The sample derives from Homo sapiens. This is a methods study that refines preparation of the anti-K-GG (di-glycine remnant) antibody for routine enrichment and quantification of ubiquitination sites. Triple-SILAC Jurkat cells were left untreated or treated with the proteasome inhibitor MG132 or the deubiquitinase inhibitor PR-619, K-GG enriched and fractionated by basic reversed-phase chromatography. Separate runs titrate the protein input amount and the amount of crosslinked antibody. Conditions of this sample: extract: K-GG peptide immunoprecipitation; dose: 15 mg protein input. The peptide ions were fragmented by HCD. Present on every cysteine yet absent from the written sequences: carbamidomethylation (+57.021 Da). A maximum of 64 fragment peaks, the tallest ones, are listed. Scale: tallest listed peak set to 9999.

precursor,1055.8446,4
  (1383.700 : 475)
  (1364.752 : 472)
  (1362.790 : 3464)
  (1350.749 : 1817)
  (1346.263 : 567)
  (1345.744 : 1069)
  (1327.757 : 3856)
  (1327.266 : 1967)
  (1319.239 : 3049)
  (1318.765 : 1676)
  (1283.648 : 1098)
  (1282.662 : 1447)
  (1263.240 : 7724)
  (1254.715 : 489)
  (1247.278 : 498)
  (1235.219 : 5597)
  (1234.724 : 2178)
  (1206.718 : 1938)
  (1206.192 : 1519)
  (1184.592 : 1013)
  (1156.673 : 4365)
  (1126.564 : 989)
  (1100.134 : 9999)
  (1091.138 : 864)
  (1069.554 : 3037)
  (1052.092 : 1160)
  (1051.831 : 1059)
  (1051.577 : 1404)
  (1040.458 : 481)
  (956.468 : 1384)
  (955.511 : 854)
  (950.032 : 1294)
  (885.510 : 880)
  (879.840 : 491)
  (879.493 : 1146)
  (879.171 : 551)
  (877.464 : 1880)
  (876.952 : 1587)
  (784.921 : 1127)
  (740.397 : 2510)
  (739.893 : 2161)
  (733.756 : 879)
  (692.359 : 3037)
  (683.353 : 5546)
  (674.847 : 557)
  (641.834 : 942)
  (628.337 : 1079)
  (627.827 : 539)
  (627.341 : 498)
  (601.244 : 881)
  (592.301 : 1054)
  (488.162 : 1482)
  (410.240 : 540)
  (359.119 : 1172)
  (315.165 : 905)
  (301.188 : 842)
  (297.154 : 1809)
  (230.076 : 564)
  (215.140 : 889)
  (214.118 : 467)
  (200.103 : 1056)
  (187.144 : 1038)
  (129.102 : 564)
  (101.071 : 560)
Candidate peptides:
  NDEELNKLLGGVTIAQGGVLPNIQAVLLPKKTESHKPGKN [high]
Modified residues: none; Share of listed intensity explained: 76%; Cleavages seen: 18 of 39; Protein: Histone H2A type 2-B (H2AC21, Q8IUE6); Residues: 90-129; Taxon: Homo sapiens; Order taken from the database: N1-D2, N6-L8, P21-L28, P29-N40
Assigned peaks:
| m/z | ion |
|---|---|
| 101.071 | Imm-Q |
| 187.144 | TI-CO internal |
| 200.103 | AQ internal |
| 214.118 | GGV internal |
| 215.140 | TI internal |
| 230.076 | b2+ |
| 315.165 | GGVT internal |
| 359.119 | b3+ |
| 488.162 | b4+ |
| 592.301 | b11++ |
| 601.244 | b5+ |
| 641.834 | b12++ |
| 683.353 | b13-H2O++ |
| 692.359 | b13++ |
| 733.756 | y20+++ |
| 739.893 | b14-H2O++ |
| 740.397 | b14-NH3++ |
| 876.952 | b17++ |
| 956.468 | b8+ |
| 1051.577 | prec-NH3++++ |
| 1051.831 | prec-NH3++++ isotope |
| 1069.554 | b9+ |
| 1091.138 | y20-H2O++ |
| 1100.134 | y20++ |
| 1126.564 | b10+ |
| 1156.673 | y21++ |
| 1206.192 | y22++ |
| 1234.724 | y23++ |
| 1235.219 | y23++ isotope |
| 1254.715 | y24-NH3++ |
| 1263.240 | y24++ |
| 1282.662 | b12+ |
| 1318.765 | y25-NH3++ |
| 1327.266 | y25++ |
| 1327.757 | y25++ isotope |
| 1350.749 | y12+ |
| 1362.790 | y26++ |
| 1383.700 | b13+ |